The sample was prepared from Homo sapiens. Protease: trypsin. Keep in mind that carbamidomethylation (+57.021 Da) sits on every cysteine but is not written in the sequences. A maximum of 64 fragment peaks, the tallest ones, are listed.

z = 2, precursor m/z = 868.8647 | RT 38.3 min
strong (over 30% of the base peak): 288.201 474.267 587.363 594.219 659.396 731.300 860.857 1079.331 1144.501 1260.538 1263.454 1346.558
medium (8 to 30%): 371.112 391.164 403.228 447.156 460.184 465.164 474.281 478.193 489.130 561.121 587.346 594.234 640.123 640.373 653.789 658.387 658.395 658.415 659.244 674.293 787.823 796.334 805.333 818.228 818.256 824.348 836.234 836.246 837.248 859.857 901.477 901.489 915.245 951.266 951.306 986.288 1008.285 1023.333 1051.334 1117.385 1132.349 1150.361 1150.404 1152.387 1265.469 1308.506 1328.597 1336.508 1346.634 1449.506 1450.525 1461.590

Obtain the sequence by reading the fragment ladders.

Precursor m/z = 868.8647, charge = 2+, neutral mass = 1735.715 Da.

y series (read from the C-terminus; start 19.018, water plus a proton):
y2 288.201: +269.183 = perhaps L/I + R (order unknown)
y3 403.228: +115.027 = D
y4 474.267: +71.039 = A
y5 587.346: +113.079 = L/I
y6 658.387: +71.041 = A
y8 901.477: +243.090 = perhaps D + Q, or E + N, or G + W (order unknown)
y9 1144.501: +243.024 = Y(+79.97)
y11 1346.558: +202.057 = perhaps D + S (order unknown)
y12 1461.590: +115.032 = D
From the last y ion up to MH+: 275.13 = perhaps F + Q, or K + M(+15.99) (order unknown)

In the b series, reading runs from the N-terminus and begins at a proton (1.007):
b? 391.164: +390.157 = an open gap
b? 478.193: +87.029 = S
b? 836.246: +358.053 = an open gap
b? 951.266: +115.020 = D
b? 1079.331: +128.065 = Q
b? 1150.361: +71.030 = A
b? 1263.454: +113.093 = L/I
b? 1449.506: +186.052 = perhaps A + D, or E + G (order unknown)
Mass difference, last b ion to MH+ minus H2O: 269.21 = an open gap

Across the two ladders, b 478.193 to the complement of y 1144.501: 115.04 = D

Putting the steps together: <275.13>DSDY[Phospho]DQALAD<269.183>. This is not a full sequence. Each L may be isoleucine.

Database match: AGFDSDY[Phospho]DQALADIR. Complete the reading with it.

The gap of 275.13 is AGF, calculated 275.127.
The gap of 269.183 is IR, calculated 269.185.
Calculated mass 1735.709 Da; observed 1735.715 Da.

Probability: 99%
Peaks accounted for:
474.267 → y_4
731.300 → y_12++
1263.454 → b_11
1079.331 → b_9
288.201 → y_2
1346.558 → y_11
1144.501 → y_9
587.346 → y_5
859.857 → precursor-H2O++
951.266 → b_8
901.477 → y_8
824.348 → y_14-H2O++
561.121 → DSDY[Phospho] internal
658.387 → y_6
640.373 → y_6-H2O
478.193 → b_5
403.228 → y_3
460.184 → b_5-H2O
1461.590 → y_12
1051.334 → a_9
836.246 → b_7
1150.361 → b_10
818.228 → b_7-H2O
1132.349 → b_10-H2O
391.164 → b_4
1449.506 → b_13